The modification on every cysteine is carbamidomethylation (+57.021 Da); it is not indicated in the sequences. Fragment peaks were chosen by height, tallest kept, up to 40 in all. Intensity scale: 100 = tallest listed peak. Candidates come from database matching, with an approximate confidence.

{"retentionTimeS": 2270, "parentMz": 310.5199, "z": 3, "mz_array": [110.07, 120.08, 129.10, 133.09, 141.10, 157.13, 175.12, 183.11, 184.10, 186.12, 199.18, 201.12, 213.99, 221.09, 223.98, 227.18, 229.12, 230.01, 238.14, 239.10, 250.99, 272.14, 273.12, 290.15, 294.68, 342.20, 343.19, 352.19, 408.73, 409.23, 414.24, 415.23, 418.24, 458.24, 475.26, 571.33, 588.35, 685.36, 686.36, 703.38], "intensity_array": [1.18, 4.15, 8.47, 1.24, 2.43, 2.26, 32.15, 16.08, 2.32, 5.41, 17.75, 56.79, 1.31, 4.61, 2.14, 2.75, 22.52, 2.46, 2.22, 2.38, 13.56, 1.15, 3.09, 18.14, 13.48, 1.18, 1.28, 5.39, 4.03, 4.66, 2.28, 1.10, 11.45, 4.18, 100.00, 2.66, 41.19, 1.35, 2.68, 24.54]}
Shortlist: {"LLDLGKN[Deamidated]R": "firm, 99%"}
PTMs: deamidation on N7 | Error: +4.0 ppm | Backbone bonds with an ion: 7 of 7 | Protein's organism: Homo sapiens | Measured neutral mass: 928.538 Da
Identified fragments:
475.26 y(4)
201.12 int LD-CO
588.35 y(5)
175.12 y(1)
703.38 y(6)
229.12 int LD
290.15 y(2)
199.18 a(2)
294.68 y(5)²⁺
418.24 y(3)
186.12 int GK
352.19 y(6)²⁺
458.24 y(4)-NH3
408.73 y(7)²⁺
273.12 y(2)-NH3
227.18 b(2)
686.36 y(6)-NH3
571.33 y(5)-NH3
414.24 int DLGK
238.14 y(4)²⁺
685.36 y(6)-H2O
343.19 y(6)-H2O²⁺
342.20 b(3)
272.14 y(2)-H2O

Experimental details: The sample was prepared from Homo sapiens. The digesting enzyme was trypsin. Fragment ions were generated by HCD.